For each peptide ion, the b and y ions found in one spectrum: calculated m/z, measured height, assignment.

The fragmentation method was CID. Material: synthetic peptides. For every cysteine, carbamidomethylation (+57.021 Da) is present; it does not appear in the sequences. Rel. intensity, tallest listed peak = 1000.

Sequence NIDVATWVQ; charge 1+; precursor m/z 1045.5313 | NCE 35
343.161, 10 [b3]
432.224, 40 [y3]
442.230, 30 [b4]
513.267, 20 [b5]
533.272, 50 [y4]
604.309, 70 [y5]
614.314, 80 [b6]
703.377, 30 [y6]
800.394, 600 [b7]
818.404, 50 [y7]
899.462, 1000 [b8]
931.488, 30 [y8]

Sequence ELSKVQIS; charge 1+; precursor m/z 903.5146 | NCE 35
330.166, 10 [b3]
458.261, 90 [b4]
557.329, 210 [b5]
574.356, 30 [y5]
661.388, 90 [y6]
685.388, 200 [b6]
774.472, 30 [y7]
798.472, 1000 [b7]

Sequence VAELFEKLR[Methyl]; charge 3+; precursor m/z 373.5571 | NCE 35
171.113, 90 [b2]
189.135, 10 [y1]
353.716, 20 [y5++]
410.258, 70 [y6++]
465.768, 140 [b8++]
474.779, 910 [y7++]
510.298, 1000 [y8++]

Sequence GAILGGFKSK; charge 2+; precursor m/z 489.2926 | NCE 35
147.113, 40 [y1]
242.150, 70 [b3]
368.721, 300 [y7++]
412.255, 10 [b5]
416.240, 130 [b9++]
425.263, 1000 [y8++]
460.782, 170 [y9++]
736.435, 990 [y7]
744.440, 10 [b8]
831.472, 240 [b9]
849.519, 210 [y8]